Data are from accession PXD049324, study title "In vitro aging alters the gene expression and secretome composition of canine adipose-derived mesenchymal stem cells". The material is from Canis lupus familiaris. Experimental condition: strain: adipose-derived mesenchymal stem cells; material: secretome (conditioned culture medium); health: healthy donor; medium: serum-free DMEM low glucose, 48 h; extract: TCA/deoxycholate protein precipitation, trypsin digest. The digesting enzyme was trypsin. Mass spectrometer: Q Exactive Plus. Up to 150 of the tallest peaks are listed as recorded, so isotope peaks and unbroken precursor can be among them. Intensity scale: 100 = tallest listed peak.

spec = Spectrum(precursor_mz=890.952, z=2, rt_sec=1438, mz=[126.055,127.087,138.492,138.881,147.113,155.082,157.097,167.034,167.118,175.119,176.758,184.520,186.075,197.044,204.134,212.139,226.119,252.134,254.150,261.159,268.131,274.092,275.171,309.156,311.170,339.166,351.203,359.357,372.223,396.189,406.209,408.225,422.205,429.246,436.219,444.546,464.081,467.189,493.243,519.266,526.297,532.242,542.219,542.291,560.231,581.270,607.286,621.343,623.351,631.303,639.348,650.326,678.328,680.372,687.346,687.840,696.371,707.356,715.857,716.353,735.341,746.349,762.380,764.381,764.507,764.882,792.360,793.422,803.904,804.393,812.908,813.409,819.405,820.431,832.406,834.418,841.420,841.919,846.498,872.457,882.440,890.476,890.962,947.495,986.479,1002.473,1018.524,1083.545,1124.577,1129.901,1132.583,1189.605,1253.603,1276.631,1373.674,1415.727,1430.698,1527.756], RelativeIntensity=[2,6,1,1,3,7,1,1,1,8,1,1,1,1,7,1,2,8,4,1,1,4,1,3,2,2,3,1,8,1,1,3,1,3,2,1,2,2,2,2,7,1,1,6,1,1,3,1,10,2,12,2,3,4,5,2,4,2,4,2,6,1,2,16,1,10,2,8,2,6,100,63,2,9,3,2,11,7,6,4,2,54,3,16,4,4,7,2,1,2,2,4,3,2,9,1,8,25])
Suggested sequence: VGPPGPSGNAGPP(+15.99)GPPGPAGK
Chance of being right: 35%
Competing matches: VGPPGPSGNAGPPGPP(+15.99)GPAGK - 35%
Precursor neutral mass: 1779.889 Da
Labelled peaks (best match): 812.908 (y19++), 813.409 (y19++ M+1), 1527.756 (y18), 947.495 (y11), 764.381 (y18++), 841.420 (y20++), 623.351 (y7), 764.882 (y18++ M+1), 1373.674 (y16), 372.223 (y4), 793.422 (y9), 1430.698 (y17), 252.134 (internal GPP), 841.919 (y20++ M+1), 155.082 (internal GP), 1018.524 (y12), 526.297 (y6), 204.134 (y2), 127.087 (internal GP-CO), 804.393 (y19-NH3++), 687.346 (y16++), 254.150 (b3), 1189.605 (y14), 715.857 (y17++), 680.372 (y8), 408.225 (b5), 429.246 (y5), 351.203 (b4), 147.113 (y1), 832.406 (y20-H2O++), 309.156 (internal GPPG), 436.219 (internal PPGPS), 834.418 (b10), 803.904 (y19-H2O++), 1132.583 (y13), 493.243 (internal PPGPSG), 882.440 (p-NH3++), 339.166 (internal PGPS), 1276.631 (y15), 226.119 (internal AGP), 716.353 (y17++ M+1), 746.349 (b9-NH3), 157.097 (b2), 268.131 (internal GPP(+15.99)), 396.189 (internal PGPSG), 275.171 (y3), 422.205 (internal P(+15.99)GPPG)